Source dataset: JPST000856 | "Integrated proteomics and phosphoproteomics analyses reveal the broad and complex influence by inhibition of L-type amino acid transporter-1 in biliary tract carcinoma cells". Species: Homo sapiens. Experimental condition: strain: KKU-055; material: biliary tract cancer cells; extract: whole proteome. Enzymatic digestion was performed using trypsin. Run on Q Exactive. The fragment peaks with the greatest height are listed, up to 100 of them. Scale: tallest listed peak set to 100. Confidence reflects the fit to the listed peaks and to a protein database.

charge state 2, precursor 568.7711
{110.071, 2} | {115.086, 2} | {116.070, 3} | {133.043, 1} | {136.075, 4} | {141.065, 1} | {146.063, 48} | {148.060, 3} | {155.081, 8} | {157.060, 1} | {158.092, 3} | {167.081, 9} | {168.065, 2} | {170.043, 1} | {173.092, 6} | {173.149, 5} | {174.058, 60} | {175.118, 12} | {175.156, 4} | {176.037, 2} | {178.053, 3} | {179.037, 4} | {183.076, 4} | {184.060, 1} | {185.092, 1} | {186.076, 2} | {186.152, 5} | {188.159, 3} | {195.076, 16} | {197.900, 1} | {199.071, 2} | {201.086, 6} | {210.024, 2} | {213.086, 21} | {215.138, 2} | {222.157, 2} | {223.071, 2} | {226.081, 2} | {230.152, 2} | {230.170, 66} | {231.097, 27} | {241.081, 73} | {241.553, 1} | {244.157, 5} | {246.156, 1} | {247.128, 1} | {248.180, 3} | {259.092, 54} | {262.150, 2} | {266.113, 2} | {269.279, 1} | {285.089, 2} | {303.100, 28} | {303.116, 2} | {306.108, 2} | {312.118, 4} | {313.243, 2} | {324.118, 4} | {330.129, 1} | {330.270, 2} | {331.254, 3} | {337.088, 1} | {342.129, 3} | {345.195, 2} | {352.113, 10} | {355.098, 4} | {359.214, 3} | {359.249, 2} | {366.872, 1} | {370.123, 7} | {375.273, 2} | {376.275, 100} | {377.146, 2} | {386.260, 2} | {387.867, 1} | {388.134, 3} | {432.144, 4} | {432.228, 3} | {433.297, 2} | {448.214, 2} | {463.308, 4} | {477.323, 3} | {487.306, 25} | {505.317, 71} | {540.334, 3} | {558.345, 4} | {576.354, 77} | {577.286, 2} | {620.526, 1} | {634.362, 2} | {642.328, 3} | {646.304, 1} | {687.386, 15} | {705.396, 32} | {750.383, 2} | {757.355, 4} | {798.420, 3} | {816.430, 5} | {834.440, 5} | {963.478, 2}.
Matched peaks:
ion	m/z
y1 +K[TMT6plex]	376.28
y3 +EA	576.35
y4 +E	705.40
y5 +E	834.44
y6 +E	963.48
b1 +[Acetyl]-M	174.06
b2 +E	303.10
b3 +E	432.14
y1-NH3	359.25
y3-H2O	558.35
y4-H2O	687.39
y5-H2O	816.43
b2-H2O	285.09
a1	146.06
int. EEA-H2O	312.12
int. EEA	330.13
int. EEE-H2O	370.12
int. EEE	388.13
whole tag	230.17
Call: [Acetyl]-MEEEEAK[TMT6plex]
Posterior probability: 60%
Also possible: [Acetyl]-MEEEAEK[TMT6plex] (35%)
These differ by one swap of neighbours.
Observed mass: 1135.528 Da